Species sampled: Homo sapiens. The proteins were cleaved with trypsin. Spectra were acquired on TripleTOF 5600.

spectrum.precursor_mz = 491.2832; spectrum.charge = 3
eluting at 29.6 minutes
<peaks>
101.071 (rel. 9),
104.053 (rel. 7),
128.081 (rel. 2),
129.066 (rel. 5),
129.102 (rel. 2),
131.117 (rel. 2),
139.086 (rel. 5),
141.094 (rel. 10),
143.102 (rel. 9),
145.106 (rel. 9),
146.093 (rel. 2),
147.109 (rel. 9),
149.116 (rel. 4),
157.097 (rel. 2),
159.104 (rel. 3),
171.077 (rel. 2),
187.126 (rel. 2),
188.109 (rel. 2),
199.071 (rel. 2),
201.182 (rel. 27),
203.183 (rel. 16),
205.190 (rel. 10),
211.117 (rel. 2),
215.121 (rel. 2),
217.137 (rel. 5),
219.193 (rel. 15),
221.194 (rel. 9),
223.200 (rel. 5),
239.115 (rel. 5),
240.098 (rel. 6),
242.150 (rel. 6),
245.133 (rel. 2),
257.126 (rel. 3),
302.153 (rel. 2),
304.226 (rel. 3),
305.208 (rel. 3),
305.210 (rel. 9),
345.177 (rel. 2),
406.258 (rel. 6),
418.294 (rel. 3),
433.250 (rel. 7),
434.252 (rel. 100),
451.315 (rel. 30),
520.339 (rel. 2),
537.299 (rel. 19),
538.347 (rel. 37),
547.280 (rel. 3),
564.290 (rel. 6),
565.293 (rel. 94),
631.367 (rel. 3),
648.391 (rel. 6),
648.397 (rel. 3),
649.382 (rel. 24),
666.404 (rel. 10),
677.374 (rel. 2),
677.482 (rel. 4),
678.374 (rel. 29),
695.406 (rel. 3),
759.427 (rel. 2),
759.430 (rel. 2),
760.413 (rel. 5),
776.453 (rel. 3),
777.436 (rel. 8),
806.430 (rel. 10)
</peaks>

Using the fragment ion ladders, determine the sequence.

At charge 3+, a precursor m/z of 491.2832 gives a neutral mass of 1470.828 Da.

y series | from C-terminus | start H2O + H+ (19.018):
y1 451.315: +432.297 = K(+304.21)
y2 538.347: +87.032 = S
y3 666.404: +128.057 = Q
Remainder from the last y ion to MH+: 805.43 = residues not identified by this step

b series, read from the N-terminus, starting from a proton (1.007):
b1 434.252: +433.245 = E with the terminal +304.21
b2 565.293: +131.041 = M
b3 678.374: +113.081 = L/I
b4 806.430: +128.056 = Q
MH+ - H2O - last b ion: 647.39 = residues not identified by this step

The peptide assignment is [iTRAQ8plex]-EMLQQSK[iTRAQ8plex], for which the calculated mass is 1470.833 Da. Caveat: nothing in these steps tells L from I.

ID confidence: 0.99
Peak identities:
m/z 101.07: imm. Q
m/z 104.05: imm. M
m/z 242.15: LQ internal
m/z 305.21: tag ion
m/z 406.26: a1
m/z 434.25: b1
m/z 451.32: y1
m/z 520.34: y2-H2O
m/z 537.30: a2
m/z 538.35: y2
m/z 547.28: b2-H2O
m/z 565.29: b2
m/z 648.40: y3-H2O
m/z 649.38: y3-NH3
m/z 666.40: y3
m/z 678.37: b3
m/z 776.45: y4-H2O
m/z 777.44: y4-NH3
m/z 806.43: b4